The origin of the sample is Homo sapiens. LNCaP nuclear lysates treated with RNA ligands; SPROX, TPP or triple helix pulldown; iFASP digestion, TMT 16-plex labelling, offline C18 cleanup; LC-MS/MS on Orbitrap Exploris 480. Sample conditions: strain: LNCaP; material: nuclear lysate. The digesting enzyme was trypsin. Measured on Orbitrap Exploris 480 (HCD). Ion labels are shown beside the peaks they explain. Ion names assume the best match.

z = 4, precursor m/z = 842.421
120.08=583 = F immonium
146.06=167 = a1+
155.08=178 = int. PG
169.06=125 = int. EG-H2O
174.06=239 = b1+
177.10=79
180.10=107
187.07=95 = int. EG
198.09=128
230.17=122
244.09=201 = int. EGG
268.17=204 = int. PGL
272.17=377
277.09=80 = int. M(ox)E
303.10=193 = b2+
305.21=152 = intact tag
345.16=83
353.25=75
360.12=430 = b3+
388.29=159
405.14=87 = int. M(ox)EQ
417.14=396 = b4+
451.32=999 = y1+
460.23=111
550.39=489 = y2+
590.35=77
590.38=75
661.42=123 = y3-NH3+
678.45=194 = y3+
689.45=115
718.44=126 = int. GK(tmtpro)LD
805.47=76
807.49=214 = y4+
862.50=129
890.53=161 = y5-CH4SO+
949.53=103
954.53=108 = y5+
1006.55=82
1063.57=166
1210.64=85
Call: (ac)-MEGGFGSDFGGSGSGK(tmtpro)LDPGLIM(ox)EQVK(tmtpro)
ID confidence: good, 90%
Modified residues: acetylation on the N-terminus, a TMTpro tag on K16, oxidation on M23 and a TMTpro tag on K27
Matched intensity: 72%
Bonds covered: 9 of 26
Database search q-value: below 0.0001
From protein: Mitochondrial import inner membrane translocase subunit Tim13 (TIMM13, Q9Y5L4)
Location: 1-27
Organism: Homo sapiens
Observed mass: 3365.655 Da